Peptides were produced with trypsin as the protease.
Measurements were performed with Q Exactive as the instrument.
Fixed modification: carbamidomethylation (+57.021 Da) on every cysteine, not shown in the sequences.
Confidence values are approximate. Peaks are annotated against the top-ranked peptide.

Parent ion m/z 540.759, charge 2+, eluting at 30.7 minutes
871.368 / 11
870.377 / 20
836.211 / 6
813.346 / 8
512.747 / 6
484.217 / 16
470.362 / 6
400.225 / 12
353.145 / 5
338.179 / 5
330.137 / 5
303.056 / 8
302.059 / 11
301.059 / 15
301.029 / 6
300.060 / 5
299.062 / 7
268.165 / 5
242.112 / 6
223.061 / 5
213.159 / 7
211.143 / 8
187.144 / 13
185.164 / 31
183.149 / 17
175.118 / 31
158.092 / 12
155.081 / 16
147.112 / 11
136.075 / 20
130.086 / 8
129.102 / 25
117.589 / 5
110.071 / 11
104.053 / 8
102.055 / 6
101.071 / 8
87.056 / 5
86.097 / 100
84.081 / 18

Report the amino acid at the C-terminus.
Arginine, i.e. R.

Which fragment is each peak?
175.12	y1
338.18	y2
813.35	y6
870.38	y7
484.22	y8++
211.14	b2
268.17	b3
158.09	y1-NH3
183.15	a2
155.08	int(PG)
242.11	int(PGS)
86.10	imm L/I
101.07	imm Q
102.06	imm E
104.05	imm M
136.08	imm Y

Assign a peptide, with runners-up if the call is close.
#1 IPGSEMQYR | 0.99

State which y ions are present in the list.
y1, y2, y6, y7 and y8.

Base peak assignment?
Ion: imm L/I. m/z: 86.097. Corresponds to the immonium ion of leucine or isoleucine.

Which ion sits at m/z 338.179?
At m/z 338.179: y2, corresponding to the last 2 residues (YR), charge 1+.

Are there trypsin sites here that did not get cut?
No.